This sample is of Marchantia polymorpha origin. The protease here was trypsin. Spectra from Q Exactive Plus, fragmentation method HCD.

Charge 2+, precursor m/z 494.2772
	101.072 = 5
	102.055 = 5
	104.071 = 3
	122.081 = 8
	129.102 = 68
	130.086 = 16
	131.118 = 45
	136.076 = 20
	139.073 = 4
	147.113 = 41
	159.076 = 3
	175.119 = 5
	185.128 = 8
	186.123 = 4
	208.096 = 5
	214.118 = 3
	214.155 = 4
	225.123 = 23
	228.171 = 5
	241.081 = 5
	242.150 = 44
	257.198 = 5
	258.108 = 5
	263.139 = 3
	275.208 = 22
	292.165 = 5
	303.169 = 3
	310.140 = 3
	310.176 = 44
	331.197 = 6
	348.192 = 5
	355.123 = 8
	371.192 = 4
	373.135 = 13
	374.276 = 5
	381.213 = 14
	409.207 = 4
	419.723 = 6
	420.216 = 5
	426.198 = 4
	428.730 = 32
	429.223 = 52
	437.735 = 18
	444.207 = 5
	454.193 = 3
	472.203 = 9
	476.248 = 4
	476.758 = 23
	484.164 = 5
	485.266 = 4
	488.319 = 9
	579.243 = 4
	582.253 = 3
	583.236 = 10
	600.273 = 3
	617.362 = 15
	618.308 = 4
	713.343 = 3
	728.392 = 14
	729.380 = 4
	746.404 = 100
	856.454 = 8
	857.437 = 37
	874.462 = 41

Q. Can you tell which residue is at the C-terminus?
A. Lysine, i.e. K.

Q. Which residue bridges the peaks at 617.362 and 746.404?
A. The two peaks differ by 129.042; this matches glutamate (E), residue mass 129.043.

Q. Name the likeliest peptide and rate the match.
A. IQEENVKK - very strong

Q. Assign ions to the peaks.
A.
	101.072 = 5 imm Q
	102.055 = 5 imm E
	104.071 = 3 unknown
	122.081 = 8 unknown
	129.102 = 68 y1-H2O
	130.086 = 16 y1-NH3
	131.118 = 45 unknown
	136.076 = 20 unknown
	139.073 = 4 unknown
	147.113 = 41 y1
	159.076 = 3 unknown
	175.119 = 5 unknown
	185.128 = 8 unknown
	186.123 = 4 internal-NV-CO
	208.096 = 5 unknown
	214.118 = 3 internal-NV
	214.155 = 4 a2
	225.123 = 23 b2-NH3
	228.171 = 5 internal-VK
	241.081 = 5 unknown
	242.150 = 44 b2
	257.198 = 5 y2-H2O
	258.108 = 5 internal-QE
	263.139 = 3 unknown
	275.208 = 22 y2
	292.165 = 5 unknown
	303.169 = 3 unknown
	310.140 = 3 unknown
	310.176 = 44 unknown
	331.197 = 6 unknown
	348.192 = 5 unknown
	355.123 = 8 internal-EEN-H2O
	371.192 = 4 b3
	373.135 = 13 internal-EEN
	374.276 = 5 y3
	381.213 = 14 unknown
	409.207 = 4 unknown
	419.723 = 6 unknown
	420.216 = 5 unknown
	426.198 = 4 unknown
	428.730 = 32 y7-H2O++
	429.223 = 52 y7-NH3++
	437.735 = 18 y7++
	444.207 = 5 unknown
	454.193 = 3 unknown
	472.203 = 9 internal-EENV
	476.248 = 4 unknown
	476.758 = 23 unknown
	484.164 = 5 unknown
	485.266 = 4 unknown
	488.319 = 9 y4
	579.243 = 4 unknown
	582.253 = 3 unknown
	583.236 = 10 unknown
	600.273 = 3 unknown
	617.362 = 15 y5
	618.308 = 4 unknown
	713.343 = 3 b6
	728.392 = 14 y6-H2O
	729.380 = 4 y6-NH3
	746.404 = 100 y6
	856.454 = 8 y7-H2O
	857.437 = 37 y7-NH3
	874.462 = 41 y7

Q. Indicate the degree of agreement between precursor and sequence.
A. Using the theoretical m/z of 494.2771, one obtains an error of +0.2 ppm.